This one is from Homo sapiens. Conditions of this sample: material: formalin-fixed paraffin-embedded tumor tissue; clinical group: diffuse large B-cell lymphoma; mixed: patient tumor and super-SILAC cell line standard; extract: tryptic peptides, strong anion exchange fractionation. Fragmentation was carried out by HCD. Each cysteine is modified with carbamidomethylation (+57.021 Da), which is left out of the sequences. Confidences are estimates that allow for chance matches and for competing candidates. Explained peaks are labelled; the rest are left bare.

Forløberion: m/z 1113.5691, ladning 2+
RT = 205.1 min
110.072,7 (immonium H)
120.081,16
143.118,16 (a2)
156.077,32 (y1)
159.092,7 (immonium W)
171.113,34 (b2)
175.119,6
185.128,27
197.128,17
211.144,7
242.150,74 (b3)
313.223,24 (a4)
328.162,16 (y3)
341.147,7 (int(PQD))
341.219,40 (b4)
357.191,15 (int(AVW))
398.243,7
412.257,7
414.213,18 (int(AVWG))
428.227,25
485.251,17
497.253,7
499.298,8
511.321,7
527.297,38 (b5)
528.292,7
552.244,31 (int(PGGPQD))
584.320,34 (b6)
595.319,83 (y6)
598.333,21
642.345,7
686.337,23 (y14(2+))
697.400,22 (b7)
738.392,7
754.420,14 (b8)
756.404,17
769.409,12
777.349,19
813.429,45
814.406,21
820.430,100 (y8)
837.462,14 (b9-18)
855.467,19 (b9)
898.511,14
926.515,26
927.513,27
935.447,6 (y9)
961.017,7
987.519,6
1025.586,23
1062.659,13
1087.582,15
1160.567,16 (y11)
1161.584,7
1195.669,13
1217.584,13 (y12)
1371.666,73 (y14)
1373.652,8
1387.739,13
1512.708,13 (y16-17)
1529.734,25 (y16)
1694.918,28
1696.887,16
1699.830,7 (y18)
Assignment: AVAVWGIGTPGGPQDPQPGLTAH
Match probability: 0.99
Runners-up: none in contention
Precursor mass error: +0.3 ppm
Taxon: Homo sapiens
Residues the ladder does not order: A1-V2, P10-G11, P13-Q14, P16-Q17, P18-L20, T21-A22